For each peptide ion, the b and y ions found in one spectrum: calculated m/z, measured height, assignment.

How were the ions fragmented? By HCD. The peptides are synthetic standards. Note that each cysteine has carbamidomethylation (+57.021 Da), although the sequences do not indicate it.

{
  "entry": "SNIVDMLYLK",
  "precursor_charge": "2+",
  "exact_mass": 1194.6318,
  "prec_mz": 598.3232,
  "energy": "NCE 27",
  "mass_to_charge": [147.11,202.08,260.20,315.17,414.23,423.26,441.24,497.79,529.26,536.34,660.30,667.38,782.41,881.48,994.56,1049.53],
  "relInt": [12.03,100.00,7.73,34.30,5.02,12.03,1.54,2.75,1.57,5.63,0.97,12.24,78.61,89.55,39.23,2.10],
  "annotation": ["y1","b2","y2","b3","b4","y3","y7 2+","y8 2+","b5","y4","b6","y5","y6","y7","y8","b9"]
}

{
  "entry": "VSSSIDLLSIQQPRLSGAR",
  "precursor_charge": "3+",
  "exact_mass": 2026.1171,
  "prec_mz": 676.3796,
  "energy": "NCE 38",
  "mass_to_charge": [175.12,187.11,246.16,274.14,303.18,361.17,378.73,390.21,442.76,503.29,506.79,563.33,589.28,606.84,663.39,719.93,756.45,777.44,833.98,877.50,884.51,921.02,964.53,1012.56,1125.65,1212.68],
  "relInt": [26.64,22.42,1.38,1.06,2.88,2.62,6.66,5.20,6.20,5.86,11.16,14.50,2.31,68.60,67.38,80.52,4.94,100.00,19.93,19.91,2.09,26.22,20.61,1.88,1.26,1.42],
  "annotation": ["y1","b2","y2","b3","y3","b4","y7 2+","y4","y8 2+","y5","y9 2+","y10 2+","b6","y11 2+","y12 2+","y13 2+","y7","y14 2+","y15 2+","y16 2+","y8","y17 2+","y18 2+","y9","y10","y11"]
}

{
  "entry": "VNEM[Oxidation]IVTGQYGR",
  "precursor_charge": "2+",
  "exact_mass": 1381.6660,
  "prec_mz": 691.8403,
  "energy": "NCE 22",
  "mass_to_charge": [175.12,214.12,232.14,343.16,395.20,447.25,490.20,520.76,523.26,580.28,585.28,603.28,642.31,681.33,702.35,780.40,803.40,860.42,893.48,988.48,1040.52,1151.54,1169.56,1208.56,1283.60],
  "relInt": [3.17,19.30,16.43,16.41,22.03,0.60,25.29,4.71,7.07,53.61,37.52,39.55,22.25,100.00,27.34,73.58,8.92,2.00,25.37,5.00,14.82,5.11,12.83,0.88,0.78],
  "annotation": ["y1","b2","y2","b3","y3","y8 2+","b4","y9 2+","y4","y5","y10 2+","b5","y11 2+","y6","b6","y7","b7","b8","y8","b9","y9","b10","y10","b11","y11"]
}

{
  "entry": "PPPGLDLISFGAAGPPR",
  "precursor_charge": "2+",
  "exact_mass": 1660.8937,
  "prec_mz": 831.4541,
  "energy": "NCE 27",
  "mass_to_charge": [175.12,195.11,272.17,349.19,369.22,426.25,462.27,497.28,568.32,577.30,625.34,690.38,734.40,772.41,782.93,803.47,859.44,890.50,972.53,1037.57,1085.61,1200.64,1236.66,1293.68,1313.72,1370.74,1467.80,1564.85],
  "relInt": [0.22,4.10,0.20,0.26,1.27,1.49,1.60,1.17,0.61,4.27,2.56,0.81,18.37,2.40,100.00,1.93,9.35,0.26,4.94,0.27,7.38,3.94,0.54,0.59,0.56,1.39,16.92,1.41],
  "annotation": ["y1","b2","y2","b4","y3","y4","b5","y5","y6","b6","y7","b7","y15 2+","y8","y16 2+","b8","y9","b9","y10","b10","y11","y12","b13","b14","y13","y14","y15","y16"]
}

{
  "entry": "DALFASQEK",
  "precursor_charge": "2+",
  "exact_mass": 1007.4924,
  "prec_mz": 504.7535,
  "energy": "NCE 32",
  "mass_to_charge": [147.11,187.07,276.16,300.16,355.18,404.21,411.72,447.22,491.25,562.28,709.35,822.44],
  "relInt": [2.67,49.83,7.69,25.10,2.95,3.82,2.31,1.72,28.64,68.60,100.00,20.43],
  "annotation": ["y1","b2","y2","b3","y6 2+","y3","y7 2+","b4","y4","y5","y6","y7"]
}

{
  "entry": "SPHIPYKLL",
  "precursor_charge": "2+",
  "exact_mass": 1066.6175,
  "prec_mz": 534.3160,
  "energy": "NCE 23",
  "mass_to_charge": [132.10,185.09,245.19,322.15,412.23,435.24,442.27,468.77,490.80,633.40,695.35,746.48,823.45,883.54],
  "relInt": [6.40,1.94,11.15,9.04,6.82,16.17,100.00,29.44,5.87,35.30,3.45,4.87,9.18,3.74],
  "annotation": ["y1","b2","y2","b3","b7 2+","b4","y7 2+","b8 2+","y8 2+","y5","b6","y6","b7","y7"]
}

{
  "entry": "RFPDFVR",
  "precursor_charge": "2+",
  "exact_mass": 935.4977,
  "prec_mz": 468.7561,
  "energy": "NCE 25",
  "mass_to_charge": [175.12,274.19,304.18,332.17,390.71,421.26,516.26,536.28,633.34,663.32,762.39,780.40],
  "relInt": [45.48,1.21,6.07,1.05,3.35,96.83,100.00,1.37,25.42,29.79,38.48,26.51],
  "annotation": ["y1","y2","b2","b5 2+","y6 2+","y3","b4","y4","y5","b5","b6","y6"]
}